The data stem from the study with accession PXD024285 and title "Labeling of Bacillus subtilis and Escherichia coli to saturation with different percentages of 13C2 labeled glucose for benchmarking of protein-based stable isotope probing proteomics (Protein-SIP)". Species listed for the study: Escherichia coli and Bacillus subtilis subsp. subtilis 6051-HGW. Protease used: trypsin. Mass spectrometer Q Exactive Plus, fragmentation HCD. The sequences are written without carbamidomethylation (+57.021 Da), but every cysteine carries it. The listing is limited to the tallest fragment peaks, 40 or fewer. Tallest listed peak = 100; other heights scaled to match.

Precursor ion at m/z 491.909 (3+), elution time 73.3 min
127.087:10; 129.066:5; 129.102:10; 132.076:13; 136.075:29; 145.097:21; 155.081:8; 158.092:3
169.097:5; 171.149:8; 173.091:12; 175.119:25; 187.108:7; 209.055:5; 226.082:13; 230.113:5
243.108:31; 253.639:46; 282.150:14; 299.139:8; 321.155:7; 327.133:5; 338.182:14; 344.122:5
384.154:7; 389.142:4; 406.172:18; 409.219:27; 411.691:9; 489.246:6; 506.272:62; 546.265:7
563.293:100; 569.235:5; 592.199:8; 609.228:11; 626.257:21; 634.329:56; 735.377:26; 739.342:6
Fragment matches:
- 175.119: y1
- 338.182: y2
- 409.219: y3
- 506.272: y4
- 253.639: y4++
- 563.293: y5
- 282.150: y5++
- 634.329: y6
- 735.377: y7
- 243.108: b2
- 406.172: b3
- 569.235: b4
- 626.257: b5
- 739.342: b6
- 158.092: y1-NH3
- 321.155: y2-NH3
- 489.246: y4-NH3
- 546.265: y5-NH3
- 226.082: b2-NH3
- 389.142: b3-NH3
- 609.228: b5-NH3
- 127.087: internal-GP-CO
- 129.066: internal-AG
- 145.097: internal-TA-CO
- 155.081: internal-GP
- 169.097: internal-PA
- 173.091: internal-TA
- 230.113: internal-TAG
- 299.139: internal-YY-CO
- 327.133: internal-YY
- 384.154: internal-YYG
- 136.075: immonium Y
Match: NQYYGITAGPAYR
Certainty: 0.99
Modified residues: none; Intensity explained: 91%; Source protein: Outer membrane protein X (ompX, P0A919); Residues: 83-95; Protein's organism: Escherichia coli; Precursor neutral mass: 1472.705 Da; Stretches of unproven order: N1-Q2